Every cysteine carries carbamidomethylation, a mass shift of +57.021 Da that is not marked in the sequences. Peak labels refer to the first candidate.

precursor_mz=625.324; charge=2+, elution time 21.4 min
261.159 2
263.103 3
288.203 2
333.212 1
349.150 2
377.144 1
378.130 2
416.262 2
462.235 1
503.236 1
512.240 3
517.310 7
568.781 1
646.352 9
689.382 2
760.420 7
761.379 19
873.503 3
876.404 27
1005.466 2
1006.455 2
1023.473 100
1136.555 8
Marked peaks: y3 +SVK at 333.212, y6 +EQV at 689.382, y7 +A at 760.420, y8 +L at 873.503, b4 at 377.144, a4 at 349.150
Sequences that fit:
1) GGDFLAEQVSVK, probability 90%
Mods: none
Molecular formula: C55H88N14O19
Bond coverage: 4 of 11
Precursor neutral mass: 1248.633 Da
Residues the ladder does not order: G1-F4, E7-V9, S10-K12

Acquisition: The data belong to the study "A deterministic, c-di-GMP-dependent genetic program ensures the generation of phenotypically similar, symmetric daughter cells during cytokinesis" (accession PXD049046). The sample was taken from Myxococcus xanthus. Recorded for this sample: material: cells; treatment: biotin 100 µM and cephalexin 35 µg/ml; time: 4 h; medium: 1% CTT liquid medium; extract: streptavidin enrichment of biotinylated proteins, on-bead tryptic digest. Proteins were cut into peptides with trypsin. Instrument and fragmentation method: Orbitrap Exploris 480, HCD.